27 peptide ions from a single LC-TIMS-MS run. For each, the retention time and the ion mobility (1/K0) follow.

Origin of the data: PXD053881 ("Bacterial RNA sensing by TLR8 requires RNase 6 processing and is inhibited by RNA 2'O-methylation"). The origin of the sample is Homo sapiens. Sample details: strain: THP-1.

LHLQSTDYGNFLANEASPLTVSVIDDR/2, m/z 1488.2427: 83.6 min, 1/K0 1.416
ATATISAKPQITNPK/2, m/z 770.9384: 19.2 min, 1/K0 1.099
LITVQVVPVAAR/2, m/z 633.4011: 61.5 min, 1/K0 0.910
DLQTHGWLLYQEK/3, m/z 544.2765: 61.3 min, 1/K0 0.781
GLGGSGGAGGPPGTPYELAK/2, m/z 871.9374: 45.8 min, 1/K0 1.100
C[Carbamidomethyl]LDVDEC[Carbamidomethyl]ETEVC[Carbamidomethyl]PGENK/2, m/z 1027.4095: 38.5 min, 1/K0 1.125
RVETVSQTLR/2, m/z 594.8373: 10.4 min, 1/K0 0.906
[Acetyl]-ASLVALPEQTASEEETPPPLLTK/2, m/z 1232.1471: 79.4 min, 1/K0 1.287
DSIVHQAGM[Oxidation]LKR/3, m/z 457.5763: 14.5 min, 1/K0 0.740
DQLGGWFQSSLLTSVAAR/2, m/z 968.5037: 88.5 min, 1/K0 1.161
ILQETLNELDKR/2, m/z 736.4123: 46.0 min, 1/K0 1.055
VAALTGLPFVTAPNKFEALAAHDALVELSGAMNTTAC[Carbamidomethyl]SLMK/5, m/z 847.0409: 95.1 min, 1/K0 1.109
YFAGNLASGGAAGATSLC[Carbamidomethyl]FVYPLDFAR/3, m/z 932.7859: 89.3 min, 1/K0 0.997
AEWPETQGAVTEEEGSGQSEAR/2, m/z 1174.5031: 40.3 min, 1/K0 1.238
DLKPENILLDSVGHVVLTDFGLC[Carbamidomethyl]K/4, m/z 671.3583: 93.5 min, 1/K0 0.912
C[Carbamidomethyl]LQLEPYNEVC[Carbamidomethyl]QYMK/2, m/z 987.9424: 73.7 min, 1/K0 1.107
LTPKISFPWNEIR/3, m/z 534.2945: 72.2 min, 1/K0 0.758
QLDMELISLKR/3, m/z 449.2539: 61.6 min, 1/K0 0.760
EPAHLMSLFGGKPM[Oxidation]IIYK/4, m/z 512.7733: 68.1 min, 1/K0 0.870
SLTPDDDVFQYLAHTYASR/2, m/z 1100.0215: 83.7 min, 1/K0 1.262
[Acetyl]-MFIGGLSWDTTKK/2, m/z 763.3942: 82.8 min, 1/K0 1.089
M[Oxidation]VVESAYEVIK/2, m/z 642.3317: 44.3 min, 1/K0 0.957
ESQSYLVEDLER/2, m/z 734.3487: 54.5 min, 1/K0 0.989
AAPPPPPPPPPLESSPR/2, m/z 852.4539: 41.6 min, 1/K0 1.060
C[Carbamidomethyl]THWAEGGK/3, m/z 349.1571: 5.8 min, 1/K0 0.707
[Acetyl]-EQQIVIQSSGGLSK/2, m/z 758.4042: 44.9 min, 1/K0 1.041
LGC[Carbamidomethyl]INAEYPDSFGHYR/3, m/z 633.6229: 52.1 min, 1/K0 0.900